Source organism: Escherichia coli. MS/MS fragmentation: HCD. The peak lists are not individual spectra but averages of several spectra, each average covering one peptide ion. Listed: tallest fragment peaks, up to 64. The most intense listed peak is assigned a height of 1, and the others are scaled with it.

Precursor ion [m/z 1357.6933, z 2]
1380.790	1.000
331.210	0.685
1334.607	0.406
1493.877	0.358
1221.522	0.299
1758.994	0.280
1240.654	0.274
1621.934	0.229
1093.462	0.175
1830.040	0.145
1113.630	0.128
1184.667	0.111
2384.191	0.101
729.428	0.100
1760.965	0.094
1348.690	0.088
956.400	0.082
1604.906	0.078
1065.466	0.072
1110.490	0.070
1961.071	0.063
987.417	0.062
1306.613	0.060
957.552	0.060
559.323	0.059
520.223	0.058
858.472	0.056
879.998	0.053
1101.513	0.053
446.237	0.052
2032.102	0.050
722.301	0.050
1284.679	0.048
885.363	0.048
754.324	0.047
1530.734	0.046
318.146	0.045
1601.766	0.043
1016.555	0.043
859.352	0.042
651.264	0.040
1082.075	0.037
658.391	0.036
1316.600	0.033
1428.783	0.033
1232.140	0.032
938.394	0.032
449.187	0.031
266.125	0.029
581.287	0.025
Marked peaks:
mz,ion
331.21,y3
446.24,y4
559.32,y5
658.39,y6
729.43,y7
858.47,y8
1113.63,y11
1184.67,y12
1380.79,y14
1493.88,y15
1621.93,y16
1758.99,y17
880.00,y17 2+
1830.04,y18
1961.07,y19
2032.10,y20
1016.56,y20 2+
1082.08,y21 2+
1240.65,y24 2+
754.32,b7
885.36,b8
956.40,b9
1093.46,b10
1221.52,b11
1334.61,b12
1530.73,b14
1601.77,b15
2384.19,b23
1604.91,y16-NH3
1232.14,y24-NH3 2+
938.39,b9-H2O
1316.60,b12-H2O
1065.47,a10
1306.61,a12
1348.69,parent-H2O 2+
266.13,int(HQ)
318.15,int(PGY)
449.19,int(PGYM)
520.22,int(PGYMA)
651.26,int(PGYMAM)
Peptide: FSPGYMAMAHQLPVAGVVEAVIDGVR
Match confidence: confident, 99%
Calculated monoisotopic mass: 2713.3720 Da
Explained intensity: 91%
Bonds covered: 17 of 25
Species: Escherichia coli